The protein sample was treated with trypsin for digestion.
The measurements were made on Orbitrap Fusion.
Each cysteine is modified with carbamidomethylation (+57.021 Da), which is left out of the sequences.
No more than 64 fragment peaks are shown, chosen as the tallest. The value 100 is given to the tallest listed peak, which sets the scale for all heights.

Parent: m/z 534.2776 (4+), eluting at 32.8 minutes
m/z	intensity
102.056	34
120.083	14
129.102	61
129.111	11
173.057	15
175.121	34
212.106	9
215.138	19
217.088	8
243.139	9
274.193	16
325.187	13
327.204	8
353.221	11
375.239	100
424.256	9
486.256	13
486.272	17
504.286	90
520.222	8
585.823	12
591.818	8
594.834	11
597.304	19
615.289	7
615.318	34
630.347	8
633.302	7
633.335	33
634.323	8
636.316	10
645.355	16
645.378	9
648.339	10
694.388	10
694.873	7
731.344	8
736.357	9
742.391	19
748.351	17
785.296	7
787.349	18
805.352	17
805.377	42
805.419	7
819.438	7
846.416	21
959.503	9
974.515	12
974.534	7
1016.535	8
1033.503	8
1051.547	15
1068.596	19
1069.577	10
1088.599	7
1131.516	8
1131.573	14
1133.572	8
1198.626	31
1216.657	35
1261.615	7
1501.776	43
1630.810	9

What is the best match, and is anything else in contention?
1. ELKPTKPM(ox)QFLGDEETVR (confidence 98%)

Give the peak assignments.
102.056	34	a1
120.083	14	Imm-F
129.102	61	?
129.111	11	?
173.057	15	GD internal
175.121	34	y1
212.106	9	?
215.138	19	a2
217.088	8	?
243.139	9	b2
274.193	16	y2
325.187	13	?
327.204	8	KPT internal
353.221	11	b3-H2O
375.239	100	y3
424.256	9	?
486.256	13	?
486.272	17	y4-H2O
504.286	90	y4
520.222	8	?
585.823	12	?
591.818	8	?
594.834	11	?
597.304	19	y10 2+
615.289	7	?
615.318	34	y5-H2O
630.347	8	?
633.302	7	?
633.335	33	y5
634.323	8	?
636.316	10	?
645.355	16	?
645.378	9	?
648.339	10	?
694.388	10	?
694.873	7	?
731.344	8	?
736.357	9	?
742.391	19	b13-H2O 2+
748.351	17	y6
785.296	7	?
787.349	18	y7-H2O
805.352	17	?
805.377	42	y7
805.419	7	?
819.438	7	?
846.416	21	?
959.503	9	?
974.515	12	?
974.534	7	?
1016.535	8	?
1033.503	8	?
1051.547	15	b9-H2O
1068.596	19	?
1069.577	10	b9
1088.599	7	?
1131.516	8	?
1131.573	14	?
1133.572	8	?
1198.626	31	b10-H2O
1216.657	35	b10
1261.615	7	?
1501.776	43	b13
1630.810	9	b14

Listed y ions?
y1, y2, y3, y4, y5, y6, y7 and y10.